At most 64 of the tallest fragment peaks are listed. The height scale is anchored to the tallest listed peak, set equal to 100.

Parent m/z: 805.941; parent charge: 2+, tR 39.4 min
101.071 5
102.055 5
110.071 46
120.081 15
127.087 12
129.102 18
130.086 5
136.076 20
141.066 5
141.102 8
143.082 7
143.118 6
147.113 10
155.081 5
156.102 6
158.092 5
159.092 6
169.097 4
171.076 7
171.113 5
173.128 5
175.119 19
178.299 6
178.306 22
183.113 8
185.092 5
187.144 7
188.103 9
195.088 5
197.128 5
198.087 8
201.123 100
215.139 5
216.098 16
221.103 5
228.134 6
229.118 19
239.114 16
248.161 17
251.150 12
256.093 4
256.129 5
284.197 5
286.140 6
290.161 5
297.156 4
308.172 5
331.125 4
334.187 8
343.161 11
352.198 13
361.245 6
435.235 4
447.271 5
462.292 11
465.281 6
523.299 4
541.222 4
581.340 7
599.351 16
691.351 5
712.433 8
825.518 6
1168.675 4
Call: DINTGDGIIIHTITK, 0.99
PTMs: none
Chemical formula: C70H119N19O24
Intensity explained: 65%
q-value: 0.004
Taxon: Scylla paramamosain
Observed mass: 1609.867 Da
Order not shown by the fragments: D1-I2, T4-I8
Fragment assignments: 147.113 y1 | 248.161 y2 | 361.245 y3 | 462.292 y4 | 599.351 y5 | 712.433 y6 | 825.518 y7 | 229.118 b2 | 343.161 b3 | 129.102 y1-18 | 130.086 y1-17 | 581.340 y5-18 | 201.123 a2 | 143.118 GI-28 internal | 171.113 GI internal | 187.144 TI-28 internal | 188.103 NT-28 internal | 197.128 TI-18 internal | 198.087 NT-18 internal | 215.139 TI internal | 216.098 NT internal | 221.103 HT-18 internal | 228.134 IN internal | 239.114 HT internal | 251.150 IH internal | 284.197 GII internal | 286.140 DGI internal | 331.125 TGDG internal | 334.187 IHT-18 internal | 352.198 IHT internal | 465.281 IIHT internal | 110.071 immonium H

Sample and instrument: Organism: Scylla paramamosain. Enzyme used for proteolysis: trypsin. Precursors were fragmented using HCD; instrument: Orbitrap Fusion Lumos.